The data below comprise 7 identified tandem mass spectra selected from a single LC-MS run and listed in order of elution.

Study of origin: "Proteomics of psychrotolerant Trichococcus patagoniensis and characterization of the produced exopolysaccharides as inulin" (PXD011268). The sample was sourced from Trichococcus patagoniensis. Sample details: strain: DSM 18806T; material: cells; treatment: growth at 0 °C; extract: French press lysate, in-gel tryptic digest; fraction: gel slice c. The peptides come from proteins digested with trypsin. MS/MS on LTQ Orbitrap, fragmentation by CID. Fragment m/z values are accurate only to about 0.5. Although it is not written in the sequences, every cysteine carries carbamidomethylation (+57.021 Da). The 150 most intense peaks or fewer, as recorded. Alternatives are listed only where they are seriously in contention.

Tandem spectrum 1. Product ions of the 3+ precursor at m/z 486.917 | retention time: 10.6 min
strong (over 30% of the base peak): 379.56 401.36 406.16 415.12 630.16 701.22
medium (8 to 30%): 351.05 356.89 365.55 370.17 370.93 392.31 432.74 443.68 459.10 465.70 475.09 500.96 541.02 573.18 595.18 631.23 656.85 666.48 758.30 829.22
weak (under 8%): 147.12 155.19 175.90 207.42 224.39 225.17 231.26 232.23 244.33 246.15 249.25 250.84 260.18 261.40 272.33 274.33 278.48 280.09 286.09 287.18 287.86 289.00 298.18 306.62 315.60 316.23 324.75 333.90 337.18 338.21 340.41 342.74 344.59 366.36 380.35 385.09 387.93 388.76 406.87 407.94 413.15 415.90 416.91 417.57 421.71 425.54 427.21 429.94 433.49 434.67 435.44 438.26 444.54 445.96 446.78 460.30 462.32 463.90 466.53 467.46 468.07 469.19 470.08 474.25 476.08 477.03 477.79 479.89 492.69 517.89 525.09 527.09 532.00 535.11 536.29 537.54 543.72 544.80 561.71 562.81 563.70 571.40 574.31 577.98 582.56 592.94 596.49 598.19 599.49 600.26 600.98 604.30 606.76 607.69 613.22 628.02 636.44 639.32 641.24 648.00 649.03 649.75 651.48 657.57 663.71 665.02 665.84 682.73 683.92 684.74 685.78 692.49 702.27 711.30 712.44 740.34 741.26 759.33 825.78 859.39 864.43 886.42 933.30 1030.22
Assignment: KHAEEYAGNAQLK - high, 99%
Mods: none
Precursor neutral mass: 1457.729 Da
Order not shown by the fragments: K1-E5, A10-K13
Peak labels: y7(2+) = 351.05, y3-H2O = 370.17, b6(2+) = 379.56, b7-H2O(2+) = 406.16, b7(2+) = 415.12, y8(2+) = 432.74, b8(2+) = 443.68, y4 = 459.10, y4 iso1 = 460.30, b9(2+) = 500.96, y5 = 573.18, y5 iso1 = 574.31, b5 = 595.18, y6 = 630.16, y6 iso1 = 631.23, b12(2+) or y12-H2O(2+) = 656.85, y7 = 701.22, y7 iso1 = 702.27, b6 = 758.30, b6 iso1 = 759.33, b7 = 829.22

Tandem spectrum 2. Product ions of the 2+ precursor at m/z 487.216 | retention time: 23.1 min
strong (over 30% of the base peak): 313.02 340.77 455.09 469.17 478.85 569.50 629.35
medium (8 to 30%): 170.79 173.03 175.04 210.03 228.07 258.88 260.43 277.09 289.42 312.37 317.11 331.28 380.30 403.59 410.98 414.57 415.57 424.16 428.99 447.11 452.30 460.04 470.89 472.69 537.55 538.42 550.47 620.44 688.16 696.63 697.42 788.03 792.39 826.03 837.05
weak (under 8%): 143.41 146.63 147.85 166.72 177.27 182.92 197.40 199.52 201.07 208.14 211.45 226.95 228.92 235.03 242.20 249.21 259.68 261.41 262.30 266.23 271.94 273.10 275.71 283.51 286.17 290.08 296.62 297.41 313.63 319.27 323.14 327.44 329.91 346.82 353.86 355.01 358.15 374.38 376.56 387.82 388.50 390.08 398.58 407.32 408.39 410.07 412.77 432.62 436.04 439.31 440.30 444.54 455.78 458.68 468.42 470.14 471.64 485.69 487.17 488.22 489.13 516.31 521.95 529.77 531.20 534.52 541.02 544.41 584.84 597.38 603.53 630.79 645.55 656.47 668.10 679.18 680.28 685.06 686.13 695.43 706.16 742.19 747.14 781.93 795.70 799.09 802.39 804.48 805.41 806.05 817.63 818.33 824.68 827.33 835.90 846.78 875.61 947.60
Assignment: M(+15.99)EFNFNR - high, 99%
Mods: oxidation on M1
Precursor neutral mass: 972.417 Da
Order not shown by the fragments: M1-E2, N4-N6
Peak labels: y1 = 175.04, b2 = 277.09, b3 = 424.16, y4 = 550.47, y5 = 697.42

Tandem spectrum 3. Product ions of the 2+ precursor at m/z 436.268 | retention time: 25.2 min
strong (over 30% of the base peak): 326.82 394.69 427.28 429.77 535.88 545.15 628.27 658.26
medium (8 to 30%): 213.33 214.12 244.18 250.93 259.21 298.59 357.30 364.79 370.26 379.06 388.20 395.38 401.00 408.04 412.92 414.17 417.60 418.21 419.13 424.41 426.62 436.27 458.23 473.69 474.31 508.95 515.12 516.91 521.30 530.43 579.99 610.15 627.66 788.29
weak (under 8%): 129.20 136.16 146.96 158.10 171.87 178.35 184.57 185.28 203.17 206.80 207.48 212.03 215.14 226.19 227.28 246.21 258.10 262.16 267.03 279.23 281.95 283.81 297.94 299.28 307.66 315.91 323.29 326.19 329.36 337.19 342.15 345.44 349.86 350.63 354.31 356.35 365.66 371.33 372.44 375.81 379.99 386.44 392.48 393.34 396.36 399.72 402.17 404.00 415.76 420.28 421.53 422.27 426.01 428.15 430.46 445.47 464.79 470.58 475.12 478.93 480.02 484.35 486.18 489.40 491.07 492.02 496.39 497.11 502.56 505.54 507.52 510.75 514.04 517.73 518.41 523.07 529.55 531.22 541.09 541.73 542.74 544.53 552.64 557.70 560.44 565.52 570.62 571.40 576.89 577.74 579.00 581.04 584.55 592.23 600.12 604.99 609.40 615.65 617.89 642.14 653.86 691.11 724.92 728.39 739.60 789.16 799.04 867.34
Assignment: GGVLSTLPK - high, 99%
Mods: none
Precursor neutral mass: 870.521 Da
Order not shown by the fragments: G1-V3
Peak labels: y1 = 146.96, b3 = 214.12, y2 = 244.18, y3 = 357.30, b5 = 414.17, p-H2O(2+) = 427.28, y4 = 458.23, b6 = 515.12, y5 = 545.15, b7-H2O = 610.15, b7 = 628.27, y6 = 658.26

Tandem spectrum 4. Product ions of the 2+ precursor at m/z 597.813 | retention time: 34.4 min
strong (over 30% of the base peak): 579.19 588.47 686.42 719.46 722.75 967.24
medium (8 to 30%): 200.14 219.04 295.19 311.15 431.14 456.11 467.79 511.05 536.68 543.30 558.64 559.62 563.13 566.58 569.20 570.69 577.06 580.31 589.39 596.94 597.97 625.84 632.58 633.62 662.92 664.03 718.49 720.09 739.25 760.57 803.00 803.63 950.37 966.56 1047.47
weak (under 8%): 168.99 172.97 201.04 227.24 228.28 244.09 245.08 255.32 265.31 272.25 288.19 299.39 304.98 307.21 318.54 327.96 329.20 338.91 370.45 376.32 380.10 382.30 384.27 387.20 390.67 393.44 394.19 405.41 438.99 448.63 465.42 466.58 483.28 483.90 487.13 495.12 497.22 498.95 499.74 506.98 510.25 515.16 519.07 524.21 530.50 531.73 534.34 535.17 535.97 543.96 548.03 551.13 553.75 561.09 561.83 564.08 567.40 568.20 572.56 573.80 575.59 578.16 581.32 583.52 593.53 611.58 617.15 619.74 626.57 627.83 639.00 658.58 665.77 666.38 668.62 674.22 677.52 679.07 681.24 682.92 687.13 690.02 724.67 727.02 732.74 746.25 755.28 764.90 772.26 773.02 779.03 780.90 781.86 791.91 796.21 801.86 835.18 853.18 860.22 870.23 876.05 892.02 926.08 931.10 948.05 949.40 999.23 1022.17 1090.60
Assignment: NINNIEDIIH - fairly high, 95%
Mods: none
Precursor neutral mass: 1193.611 Da
Order not shown by the fragments: N1-I2, I8-H10
Peak labels: a2 = 200.14, y3 = 382.30, b4 = 456.11, y4 = 497.22, b5 = 569.20, p-H2O(2+) = 588.47, b6-NH3 = 681.24, y6 = 739.25, y8-H2O = 949.40, y8-NH3 = 950.37, y8 = 967.24

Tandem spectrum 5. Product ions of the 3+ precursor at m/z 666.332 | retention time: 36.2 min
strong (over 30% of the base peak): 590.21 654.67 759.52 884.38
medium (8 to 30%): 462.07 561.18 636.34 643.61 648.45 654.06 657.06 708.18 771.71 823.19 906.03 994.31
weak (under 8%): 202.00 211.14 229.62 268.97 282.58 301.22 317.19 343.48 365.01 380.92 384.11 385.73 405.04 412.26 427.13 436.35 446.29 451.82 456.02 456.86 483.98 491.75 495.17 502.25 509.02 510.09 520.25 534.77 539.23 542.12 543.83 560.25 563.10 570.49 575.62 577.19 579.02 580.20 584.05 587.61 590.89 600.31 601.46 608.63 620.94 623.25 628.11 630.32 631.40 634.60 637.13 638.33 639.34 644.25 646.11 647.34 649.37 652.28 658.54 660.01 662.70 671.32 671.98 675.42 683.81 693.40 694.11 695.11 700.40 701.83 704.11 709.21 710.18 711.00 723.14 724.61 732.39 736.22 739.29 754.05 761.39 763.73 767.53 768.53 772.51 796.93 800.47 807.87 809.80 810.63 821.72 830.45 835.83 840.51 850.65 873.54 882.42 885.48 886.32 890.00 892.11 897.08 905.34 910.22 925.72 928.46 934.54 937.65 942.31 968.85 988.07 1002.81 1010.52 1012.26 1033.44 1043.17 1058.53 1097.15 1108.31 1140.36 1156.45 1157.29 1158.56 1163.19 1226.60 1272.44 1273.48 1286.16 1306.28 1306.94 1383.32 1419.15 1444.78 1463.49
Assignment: QTPAEALKDGYDFVPMSK - high, 99%
Mods: none
Precursor neutral mass: 1995.974 Da
Order not shown by the fragments: Q1-T2, E5-A6, K8-Y11, P15-M16, S17-K18
Peak labels: y4 = 462.07, b5-NH3 = 510.09, y5 = 561.18, b11(2+) = 587.61, y16(3+) = 590.21, b12-H2O(2+) = 636.34, y11(2+) = 643.61, y12(2+) = 700.40, y6 = 708.18, y6 iso1 = 709.21, b14-H2O(2+) = 759.52, y14(2+) = 800.47, y7 = 823.19, y15(2+) = 835.83, b16(2+) = 882.42, y16(2+) = 884.38, b10-NH3 = 994.31

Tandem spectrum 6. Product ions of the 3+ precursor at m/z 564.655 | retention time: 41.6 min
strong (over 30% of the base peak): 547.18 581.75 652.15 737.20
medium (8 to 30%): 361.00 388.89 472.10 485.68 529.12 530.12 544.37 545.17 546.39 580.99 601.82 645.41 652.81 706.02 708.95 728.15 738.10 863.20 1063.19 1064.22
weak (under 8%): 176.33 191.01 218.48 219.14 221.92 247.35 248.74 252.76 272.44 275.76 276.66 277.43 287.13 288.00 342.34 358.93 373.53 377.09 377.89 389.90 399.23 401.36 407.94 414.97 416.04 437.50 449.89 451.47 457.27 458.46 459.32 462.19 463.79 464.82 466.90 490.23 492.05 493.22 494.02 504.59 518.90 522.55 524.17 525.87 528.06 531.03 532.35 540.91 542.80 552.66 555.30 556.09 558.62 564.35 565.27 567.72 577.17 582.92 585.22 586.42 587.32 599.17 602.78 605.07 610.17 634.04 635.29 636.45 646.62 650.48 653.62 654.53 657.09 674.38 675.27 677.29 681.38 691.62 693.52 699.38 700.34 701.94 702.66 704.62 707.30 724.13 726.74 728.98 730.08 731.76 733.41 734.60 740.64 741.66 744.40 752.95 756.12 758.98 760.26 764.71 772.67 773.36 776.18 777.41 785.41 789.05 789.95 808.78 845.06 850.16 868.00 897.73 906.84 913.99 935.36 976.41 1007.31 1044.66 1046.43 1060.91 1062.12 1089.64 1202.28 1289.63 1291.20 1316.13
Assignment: AFGLTIPLM(+15.99)LKADGTK - high, 99%
Mods: oxidation on M9
Precursor neutral mass: 1690.943 Da
Order not shown by the fragments: A1-F2, P7-K16
Peak labels: b2 = 219.14, y3-H2O = 287.13, b9-H2O(2+) or b5-H2O = 472.10, b5 = 490.23, y10(2+) = 545.17, y11(2+) or b11(2+) = 601.82, y12(2+) = 652.15, y13(2+) = 708.95, y14(2+) = 737.20, y10 = 1089.64

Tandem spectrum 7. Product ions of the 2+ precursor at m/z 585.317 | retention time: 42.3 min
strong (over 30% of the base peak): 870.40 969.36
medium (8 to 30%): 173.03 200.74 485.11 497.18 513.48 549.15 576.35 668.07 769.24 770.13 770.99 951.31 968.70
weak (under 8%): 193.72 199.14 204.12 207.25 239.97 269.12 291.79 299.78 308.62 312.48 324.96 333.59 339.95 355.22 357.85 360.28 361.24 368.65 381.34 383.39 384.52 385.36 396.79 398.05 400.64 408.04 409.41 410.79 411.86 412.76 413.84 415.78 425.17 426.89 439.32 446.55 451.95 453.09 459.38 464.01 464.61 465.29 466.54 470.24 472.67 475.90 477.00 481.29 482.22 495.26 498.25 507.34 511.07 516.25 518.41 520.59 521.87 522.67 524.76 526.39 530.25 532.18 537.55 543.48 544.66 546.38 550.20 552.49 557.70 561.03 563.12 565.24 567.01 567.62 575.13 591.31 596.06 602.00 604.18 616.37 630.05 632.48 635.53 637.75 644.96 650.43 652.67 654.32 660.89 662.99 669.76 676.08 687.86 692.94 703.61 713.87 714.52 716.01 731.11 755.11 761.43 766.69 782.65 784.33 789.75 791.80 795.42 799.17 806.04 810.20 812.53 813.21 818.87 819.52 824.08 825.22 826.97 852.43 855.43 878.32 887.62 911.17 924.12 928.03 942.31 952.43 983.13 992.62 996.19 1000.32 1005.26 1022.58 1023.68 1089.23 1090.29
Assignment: TVVTDFFNVK - high, 99%
Mods: none
Precursor neutral mass: 1168.619 Da
Order not shown by the fragments: T1-V2, N8-K10
Peak labels: a2 = 173.03, b2 = 200.74, y3 = 360.28, y3 iso1 = 361.24, y8(2+) = 485.11, y4 = 507.34, b5 = 516.25, p-H2O(2+) = 576.35, y5 = 654.32, y6 = 769.24, y6 iso1 = 770.13, b7 = 810.20, y7 = 870.40, y8-H2O = 951.31, y8 = 969.36